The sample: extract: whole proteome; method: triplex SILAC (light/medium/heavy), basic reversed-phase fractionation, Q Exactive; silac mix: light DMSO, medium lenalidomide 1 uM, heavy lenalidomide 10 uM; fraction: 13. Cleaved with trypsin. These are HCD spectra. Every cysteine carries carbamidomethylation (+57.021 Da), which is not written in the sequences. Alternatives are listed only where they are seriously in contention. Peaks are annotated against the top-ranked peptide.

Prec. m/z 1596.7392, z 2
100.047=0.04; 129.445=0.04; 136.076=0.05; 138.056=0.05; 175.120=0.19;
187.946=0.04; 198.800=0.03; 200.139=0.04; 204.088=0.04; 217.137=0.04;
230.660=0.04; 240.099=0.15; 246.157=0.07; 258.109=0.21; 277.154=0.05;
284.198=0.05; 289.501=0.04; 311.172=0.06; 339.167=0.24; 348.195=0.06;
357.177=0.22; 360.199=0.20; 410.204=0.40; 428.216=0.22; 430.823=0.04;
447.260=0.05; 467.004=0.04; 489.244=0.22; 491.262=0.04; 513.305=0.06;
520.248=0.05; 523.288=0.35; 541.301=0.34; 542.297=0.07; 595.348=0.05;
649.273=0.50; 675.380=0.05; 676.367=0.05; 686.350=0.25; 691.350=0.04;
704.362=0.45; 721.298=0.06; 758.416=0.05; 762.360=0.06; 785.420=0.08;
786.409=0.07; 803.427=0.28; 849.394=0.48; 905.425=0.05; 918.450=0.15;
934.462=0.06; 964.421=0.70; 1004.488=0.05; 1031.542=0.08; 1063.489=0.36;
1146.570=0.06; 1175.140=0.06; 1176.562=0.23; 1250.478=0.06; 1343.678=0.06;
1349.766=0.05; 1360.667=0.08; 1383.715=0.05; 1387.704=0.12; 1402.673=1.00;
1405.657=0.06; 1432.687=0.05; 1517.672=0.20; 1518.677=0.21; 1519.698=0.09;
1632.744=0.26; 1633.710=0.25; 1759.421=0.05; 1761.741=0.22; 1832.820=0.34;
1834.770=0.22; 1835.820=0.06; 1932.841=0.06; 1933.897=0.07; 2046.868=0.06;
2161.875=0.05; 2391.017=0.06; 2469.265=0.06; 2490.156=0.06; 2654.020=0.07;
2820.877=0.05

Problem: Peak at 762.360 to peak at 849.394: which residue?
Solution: That is a gap of 87.034, so it matches serine (S) (residue mass 87.032).

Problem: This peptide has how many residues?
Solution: 28 residues.

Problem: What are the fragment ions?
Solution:
ion	m/z
y1	175.120
y2	246.157
y3	360.199
y4	489.244
y5	649.273
y6	762.360
y7	849.394
y8	964.421
y9	1063.489
y10	1176.562
y12	1402.673
y13	1517.672
y14	1632.744
y15	1761.741
y16	1832.820
y18	2046.868
b2	258.109
b3	357.177
b4	428.216
b5	541.301
b6	704.362
b7	803.427
b8	918.450
b9	1031.542
b10	1146.570
b12	1360.667
b2-H2O	240.099
b3-H2O	339.167
b4-H2O	410.204
b5-H2O	523.288
b6-H2O	686.350
b7-H2O	785.420
b7-NH3	786.409
a5	513.305
a6	676.367
internal-LY	277.154
internal-VAL	284.198
internal-ALY	348.195
internal-VALY	447.260
Imm-Y	136.076
y13 iso1	1518.677

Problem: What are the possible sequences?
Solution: EQVALYVDLDDVAEDDPELVDSICENAR
Match confidence: 99%

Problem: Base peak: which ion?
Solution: Peak at m/z 1402.673, assigned y12: the last 12 residues (PELVDSICENAR), charge 1+.

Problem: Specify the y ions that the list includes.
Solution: y1, y2, y3, y4, y5, y6, y7, y8, y9, y10, y12, y13, y14, y15, y16 and y18.

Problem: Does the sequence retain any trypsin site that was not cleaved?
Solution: No missed sites.

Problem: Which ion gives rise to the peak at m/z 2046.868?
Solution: Ion y18 is the peak at m/z 2046.868: the last 18 residues (DVAEDDPELVDSICENAR), charge 1+.